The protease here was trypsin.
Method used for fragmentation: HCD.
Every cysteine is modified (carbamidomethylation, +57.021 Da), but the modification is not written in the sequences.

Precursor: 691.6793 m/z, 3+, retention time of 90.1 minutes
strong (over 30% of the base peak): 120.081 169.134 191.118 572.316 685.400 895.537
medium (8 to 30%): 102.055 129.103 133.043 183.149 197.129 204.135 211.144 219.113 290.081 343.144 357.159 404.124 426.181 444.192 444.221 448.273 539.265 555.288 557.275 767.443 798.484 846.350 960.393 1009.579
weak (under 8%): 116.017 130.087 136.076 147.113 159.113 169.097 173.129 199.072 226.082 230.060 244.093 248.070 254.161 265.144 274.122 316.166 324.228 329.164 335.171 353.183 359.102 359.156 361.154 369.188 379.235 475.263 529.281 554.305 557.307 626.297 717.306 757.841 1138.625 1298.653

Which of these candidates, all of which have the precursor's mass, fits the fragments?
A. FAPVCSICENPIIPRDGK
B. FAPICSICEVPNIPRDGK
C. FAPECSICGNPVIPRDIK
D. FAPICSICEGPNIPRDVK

A; FAPVCSICENPIIPRDGK.

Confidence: secure
Assigned peaks: E immonium 102.06, F immonium 120.08, y1-18 129.10, y1-17 130.09, C(cam) immonium 133.04, y1 147.11, int AP 169.10, int PV-28 169.13, int PI-28 183.15, a2 191.12, int PV 197.13, y2 204.14, int PI 211.14, b2 219.11, int EN-18 226.08, int CS-18 230.06, int EN 244.09, int CS 248.07, int PR 254.16, int IC 274.12, int CE 290.08, b3 316.17, int PII 324.23, int CSI-18 343.14, int PVC 357.16, int CSI 361.15, int PRD 369.19, int CEN 404.12, int PVCS 444.19, y8(2+) 448.27, y4 475.26, y5-18 554.31, y5-17 555.29, int PVCSI 557.28, y5 572.32, y6 685.40, int PVCSIC 717.31, y7 798.48, y8 895.54, y9 1009.58, y10 1138.63, y11 1298.65